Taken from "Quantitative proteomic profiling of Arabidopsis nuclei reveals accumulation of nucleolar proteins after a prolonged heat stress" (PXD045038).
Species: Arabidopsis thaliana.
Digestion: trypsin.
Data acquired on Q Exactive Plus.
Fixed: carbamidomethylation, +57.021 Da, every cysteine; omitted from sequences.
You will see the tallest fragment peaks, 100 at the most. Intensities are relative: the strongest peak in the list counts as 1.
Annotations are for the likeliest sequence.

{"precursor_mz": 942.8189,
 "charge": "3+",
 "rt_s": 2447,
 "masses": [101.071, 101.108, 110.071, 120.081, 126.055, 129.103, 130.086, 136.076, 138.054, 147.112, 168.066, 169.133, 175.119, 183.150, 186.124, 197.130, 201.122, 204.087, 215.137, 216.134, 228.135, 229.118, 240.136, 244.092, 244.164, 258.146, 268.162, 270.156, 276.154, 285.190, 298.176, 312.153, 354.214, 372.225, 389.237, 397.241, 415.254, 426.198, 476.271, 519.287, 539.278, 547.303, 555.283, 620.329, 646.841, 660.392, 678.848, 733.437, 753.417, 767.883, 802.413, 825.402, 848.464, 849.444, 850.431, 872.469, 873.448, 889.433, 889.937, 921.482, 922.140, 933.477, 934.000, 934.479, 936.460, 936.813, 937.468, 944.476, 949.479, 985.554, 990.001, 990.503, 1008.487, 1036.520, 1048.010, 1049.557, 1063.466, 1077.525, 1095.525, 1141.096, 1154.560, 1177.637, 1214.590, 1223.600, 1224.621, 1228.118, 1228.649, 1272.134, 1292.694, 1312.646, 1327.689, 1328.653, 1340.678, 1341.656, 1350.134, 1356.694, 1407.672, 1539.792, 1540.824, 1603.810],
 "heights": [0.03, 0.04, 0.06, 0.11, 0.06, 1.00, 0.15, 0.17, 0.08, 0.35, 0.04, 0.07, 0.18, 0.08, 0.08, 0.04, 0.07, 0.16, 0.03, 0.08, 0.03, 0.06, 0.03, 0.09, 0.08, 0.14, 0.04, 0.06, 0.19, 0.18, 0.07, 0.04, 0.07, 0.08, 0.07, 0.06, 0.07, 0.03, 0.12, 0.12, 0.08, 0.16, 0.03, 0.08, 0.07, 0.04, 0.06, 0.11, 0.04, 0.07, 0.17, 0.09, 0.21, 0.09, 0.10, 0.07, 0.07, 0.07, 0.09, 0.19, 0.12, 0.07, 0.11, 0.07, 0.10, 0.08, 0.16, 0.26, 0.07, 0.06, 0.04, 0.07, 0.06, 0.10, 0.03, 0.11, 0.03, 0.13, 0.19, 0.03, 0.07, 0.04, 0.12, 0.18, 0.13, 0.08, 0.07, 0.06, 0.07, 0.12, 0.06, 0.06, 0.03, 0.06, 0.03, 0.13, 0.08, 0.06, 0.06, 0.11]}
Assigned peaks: 147.11 (y1 +K), 276.15 (y2 +E), 389.24 (y3 +L), 476.27 (y4 +S), 547.30 (y5 +A), 660.39 (y6 +I), 936.46 (y8 +M[Oxidation]E), 1049.56 (y9 +I), 1177.64 (y10 +K), 1292.69 (y11 +D), 646.84 (y11++), 1603.81 (y14 +PVD), 802.41 (y14++), 990.00 (y17++ +CSK), 1154.56 (y20++ +TID), 1228.12 (y21++ +F), 186.12 (b2 +KG), 285.19 (b3 +V), 372.23 (b4 +S), 519.29 (b5 +F), 620.33 (b6 +T), 733.44 (b7 +I), 848.46 (b8 +D), 1008.49 (b9 +C), 1095.53 (b10 +S), 1223.60 (b11 +K), 767.88 (b14++ +PVD), 825.40 (b15++ +D), 889.43 (b16++ +K), 1340.68 (b24++), 129.10 (y1-H2O), 130.09 (y1-NH3), 258.15 (y2-H2O), 872.47 (y8-CH4SO), 985.55 (y9-CH4SO), 1312.65 (y23-NH3++), 268.16 (b3-NH3), 354.21 (b4-H2O), 1077.53 (b10-H2O), 937.47 (b17-NH3++), 101.11 (a1), 921.48 (precursor-CH4SO+++), 936.81 (precursor-H2O+++), 169.13 (internal PV-CO), 197.13 (internal PV), 201.12 (internal SL), 215.14 (internal TI), 216.13 (internal SK), 229.12 (internal ID), 312.15 (internal PVD), 120.08 (immonium F), 889.94 (b16++ iso1), 990.50 (y17++ iso1)
Shortlist:
* KGVSFTIDCSKPVDDKIM[Oxidation]EIASLEK (99%)
Formula: C122H204N30O42S2 | Error: +5.6 ppm | Backbone bonds with an ion: 20 of 24 | Precursor neutral mass: 2825.435 Da